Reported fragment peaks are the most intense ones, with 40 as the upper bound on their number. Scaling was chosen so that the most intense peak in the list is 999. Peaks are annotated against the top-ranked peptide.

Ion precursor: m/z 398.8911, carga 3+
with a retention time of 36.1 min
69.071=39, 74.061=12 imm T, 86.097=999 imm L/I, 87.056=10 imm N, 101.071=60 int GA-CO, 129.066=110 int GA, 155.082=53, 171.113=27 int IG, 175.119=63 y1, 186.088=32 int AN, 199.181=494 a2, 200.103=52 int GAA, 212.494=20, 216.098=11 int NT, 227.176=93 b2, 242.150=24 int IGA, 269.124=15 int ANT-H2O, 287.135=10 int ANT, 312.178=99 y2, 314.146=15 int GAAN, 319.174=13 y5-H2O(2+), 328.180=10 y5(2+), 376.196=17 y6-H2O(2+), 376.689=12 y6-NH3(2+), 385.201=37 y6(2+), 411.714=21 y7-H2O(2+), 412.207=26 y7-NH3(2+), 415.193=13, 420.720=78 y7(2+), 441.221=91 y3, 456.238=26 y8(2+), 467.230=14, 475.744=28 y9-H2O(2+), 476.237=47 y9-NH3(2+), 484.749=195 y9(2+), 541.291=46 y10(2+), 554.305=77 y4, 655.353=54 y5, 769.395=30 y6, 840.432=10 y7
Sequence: IIGAANTLEHR 99%
Calculated monoisotopic mass: 1193.6517 Da
Precursor error: -0.2 ppm
Share of listed intensity explained: 96%
Cleavages seen: 10 of 10
Protein match: Inorganic pyrophosphatase (CNAG_02545, J9VM09)
Location: 29-39
Precursor neutral mass: 1193.651 Da
Stretches of unproven order: none

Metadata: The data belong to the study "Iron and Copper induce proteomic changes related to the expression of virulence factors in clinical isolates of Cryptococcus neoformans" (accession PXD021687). The sample comes from Cryptococcus neoformans VNI. Experimental condition: strain: clinical isolate 2807 (VNI); material: cytoplasmic protein extract of yeast cells; medium: minimal medium. Peptides were produced with trypsin as the protease. Spectrometer: Q Exactive HF.